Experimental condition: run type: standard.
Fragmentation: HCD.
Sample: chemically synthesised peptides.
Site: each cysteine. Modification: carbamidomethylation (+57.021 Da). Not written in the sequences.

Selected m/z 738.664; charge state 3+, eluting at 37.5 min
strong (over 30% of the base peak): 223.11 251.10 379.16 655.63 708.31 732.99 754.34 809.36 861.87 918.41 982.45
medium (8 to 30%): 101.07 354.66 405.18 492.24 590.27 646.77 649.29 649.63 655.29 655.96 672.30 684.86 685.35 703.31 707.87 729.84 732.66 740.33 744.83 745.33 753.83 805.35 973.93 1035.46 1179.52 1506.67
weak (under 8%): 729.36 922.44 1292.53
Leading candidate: SYQINEHYPCITPCFER
Certainty: almost certain
Formula: C97H140N26O30S2; Theoretical neutral mass: 2212.9670 Da; Cleavages seen: 8 of 16; Precursor neutral mass: 2212.970 Da; Residues the ladder does not order: S1-Y2, N5-E6, H7-Y8, P9-C10, P13-R17
Fragment matches:
- y5, 708.31
- y14(2+), 918.41
- y15(2+), 982.45
- a2, 223.11
- y13(2+), 861.87
- y6, 809.36
- b2, 251.10
- b3, 379.16
- precursor-17(3+), 732.99
- b12(2+)+i, 754.34
- y5(2+), 354.66
- b12(2+), 753.83
- y15-17(2+), 973.93
- precursor-18(3+), 732.66
- y9(2+), 590.27
- b10(2+), 646.77
- b11(2+), 703.31
- y6(2+), 405.18
- y15(3+), 655.29
- b12-17(2+), 745.33
- b8, 1035.46
- b4, 492.24
- y9, 1179.52
- Q immonium, 101.07
- y11(2+), 740.33
- b12-18(2+), 744.83
- b12, 1506.67
- b10, 1292.53
- y7, 922.44